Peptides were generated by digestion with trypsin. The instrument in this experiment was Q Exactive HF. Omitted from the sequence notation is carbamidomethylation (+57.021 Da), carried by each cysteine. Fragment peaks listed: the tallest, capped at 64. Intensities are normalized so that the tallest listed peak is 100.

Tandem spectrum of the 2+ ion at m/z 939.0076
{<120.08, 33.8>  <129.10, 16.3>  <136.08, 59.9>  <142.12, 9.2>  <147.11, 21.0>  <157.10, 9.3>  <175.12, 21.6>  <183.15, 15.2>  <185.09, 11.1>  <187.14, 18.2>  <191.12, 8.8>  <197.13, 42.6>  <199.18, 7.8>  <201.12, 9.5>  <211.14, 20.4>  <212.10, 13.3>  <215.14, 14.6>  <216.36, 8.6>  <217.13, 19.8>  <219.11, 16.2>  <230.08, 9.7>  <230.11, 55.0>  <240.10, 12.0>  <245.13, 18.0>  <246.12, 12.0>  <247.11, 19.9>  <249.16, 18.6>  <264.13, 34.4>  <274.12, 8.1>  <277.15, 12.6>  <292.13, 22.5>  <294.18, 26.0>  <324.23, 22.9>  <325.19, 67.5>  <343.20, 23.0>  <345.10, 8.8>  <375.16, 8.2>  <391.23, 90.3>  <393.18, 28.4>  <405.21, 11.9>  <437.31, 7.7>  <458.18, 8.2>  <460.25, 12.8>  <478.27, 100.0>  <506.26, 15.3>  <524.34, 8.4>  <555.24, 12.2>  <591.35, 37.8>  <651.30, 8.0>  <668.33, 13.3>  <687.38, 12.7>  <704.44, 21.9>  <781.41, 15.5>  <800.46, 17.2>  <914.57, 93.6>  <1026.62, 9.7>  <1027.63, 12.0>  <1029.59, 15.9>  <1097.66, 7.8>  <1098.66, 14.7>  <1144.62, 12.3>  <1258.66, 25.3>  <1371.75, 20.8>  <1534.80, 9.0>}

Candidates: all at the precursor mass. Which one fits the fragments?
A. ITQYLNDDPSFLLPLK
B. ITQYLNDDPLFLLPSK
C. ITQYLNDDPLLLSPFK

Answer: C (ITQYLNDDPLLLSPFK). b and y ions matched in the spectrum: 10 for A, 11 for B and 15 for C.

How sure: 0.99
Assignments: immonium F at 120.08; y1-H2O at 129.10; immonium Y at 136.08; y1 at 147.11; internal SP-CO at 157.10; internal PL-CO at 183.15; internal SP at 185.09; a2 at 187.14; b2-H2O at 197.13; internal LS at 201.12; internal PL at 211.14; internal TQ-H2O at 212.10; b2 at 215.14; internal PF-CO at 217.13; internal ND at 230.08; internal TQ at 230.11; internal PF at 245.13; internal QY-CO at 264.13; y2-NH3 at 277.15; internal QY at 292.13; y2 at 294.18; internal PLL at 324.23; b3-H2O at 325.19; b3 at 343.20; internal NDD at 345.10; internal TQY-H2O at 375.16; y3 at 391.23; internal TQY at 393.18; internal QYL at 405.21; internal PLLL at 437.31; internal LNDD at 458.18; y4-H2O at 460.25; y4 at 478.27; b4 at 506.26; internal PLLLS at 524.34; y5 at 591.35; y6 at 704.44; y8 at 914.57; y9 at 1029.59; y10 at 1144.62; y11 at 1258.66; y12 at 1371.75; y13 at 1534.80